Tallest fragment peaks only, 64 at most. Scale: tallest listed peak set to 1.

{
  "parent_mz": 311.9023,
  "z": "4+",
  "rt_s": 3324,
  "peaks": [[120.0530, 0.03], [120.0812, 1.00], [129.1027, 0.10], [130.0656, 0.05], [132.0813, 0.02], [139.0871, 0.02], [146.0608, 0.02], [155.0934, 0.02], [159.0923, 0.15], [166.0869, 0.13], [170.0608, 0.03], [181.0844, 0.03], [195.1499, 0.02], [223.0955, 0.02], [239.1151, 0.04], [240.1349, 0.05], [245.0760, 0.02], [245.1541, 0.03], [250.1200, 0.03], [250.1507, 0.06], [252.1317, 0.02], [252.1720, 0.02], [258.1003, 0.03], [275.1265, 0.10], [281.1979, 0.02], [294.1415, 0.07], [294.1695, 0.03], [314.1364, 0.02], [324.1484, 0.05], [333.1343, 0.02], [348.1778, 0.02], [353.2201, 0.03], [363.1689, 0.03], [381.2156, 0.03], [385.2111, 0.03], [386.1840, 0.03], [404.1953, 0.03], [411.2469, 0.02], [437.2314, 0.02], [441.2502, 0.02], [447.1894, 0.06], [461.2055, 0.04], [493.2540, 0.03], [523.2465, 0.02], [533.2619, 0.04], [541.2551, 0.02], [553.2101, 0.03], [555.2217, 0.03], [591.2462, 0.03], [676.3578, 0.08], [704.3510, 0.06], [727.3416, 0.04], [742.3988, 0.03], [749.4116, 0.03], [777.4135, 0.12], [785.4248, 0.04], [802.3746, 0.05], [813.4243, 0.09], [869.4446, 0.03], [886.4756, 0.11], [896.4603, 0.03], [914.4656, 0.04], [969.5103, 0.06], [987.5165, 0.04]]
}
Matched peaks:
* 166.0869 = y1 +F
* 404.1953 = y3 +HT
* 541.2551 = y4 +H
* 727.3416 = y5 +W
* 704.3510 = b5
* 386.1840 = y3-18
* 523.2465 = y4-18
* 777.4135 = b6-64
* 914.4656 = b7-64
* 676.3578 = a5
* 239.1151 = HT internal
* 275.1265 = HH internal
* 324.1484 = WH internal
* 437.2314 = IWH internal
* 461.2055 = WHH internal
* 120.0812 = immonium F
* 159.0923 = immonium W
Top candidate: M(ox)EKIWHHTF
Posterior probability: 0.99
Modified residues: oxidation on M1 | Precursor mass error: -0.6 ppm | Cleavages seen: 4 of 8 | Residues the ladder does not order: M1-I4, H7-T8

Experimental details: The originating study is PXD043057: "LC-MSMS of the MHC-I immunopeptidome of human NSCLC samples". Sample organism: Homo sapiens. Sample conditions: material: lung tumor tissue; clinical group: non-small cell lung carcinoma; extract: MHC class I immunoprecipitation (W6/32), eluted peptides. Enzyme field: none; sample not digested. Data acquired on orbitrap.